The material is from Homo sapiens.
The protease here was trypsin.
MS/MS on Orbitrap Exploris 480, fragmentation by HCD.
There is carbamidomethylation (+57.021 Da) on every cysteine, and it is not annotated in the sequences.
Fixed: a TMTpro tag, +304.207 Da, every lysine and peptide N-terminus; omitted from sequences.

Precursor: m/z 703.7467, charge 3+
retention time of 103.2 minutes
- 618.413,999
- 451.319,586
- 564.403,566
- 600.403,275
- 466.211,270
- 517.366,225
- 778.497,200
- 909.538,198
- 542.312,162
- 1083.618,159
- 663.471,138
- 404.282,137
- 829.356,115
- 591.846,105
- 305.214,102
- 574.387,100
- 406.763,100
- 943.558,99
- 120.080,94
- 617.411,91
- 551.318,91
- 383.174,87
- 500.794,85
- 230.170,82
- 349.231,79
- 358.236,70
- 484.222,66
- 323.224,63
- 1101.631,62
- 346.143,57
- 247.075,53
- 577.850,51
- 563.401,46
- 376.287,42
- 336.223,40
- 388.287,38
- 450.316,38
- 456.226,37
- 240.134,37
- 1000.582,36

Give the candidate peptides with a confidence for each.
VLTPPMGTVMDVLK, probability 99%

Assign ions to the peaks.
618.413 b3, 451.319 y1, 564.403 y2, 600.403 b3-H2O, 517.366 b2, 778.497 y4, 909.538 y5, 1083.618 b8-H2O, 663.471 y3, 404.282 b1, 305.214 tag ion, 943.558 b6, 383.174 int PPMG, 484.222 int PPMGT, 1101.631 b8, 346.143 int VMD, 247.075 int MD, 376.287 a1, 1000.582 b7

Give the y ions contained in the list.
y1, y2, y3, y4 and y5.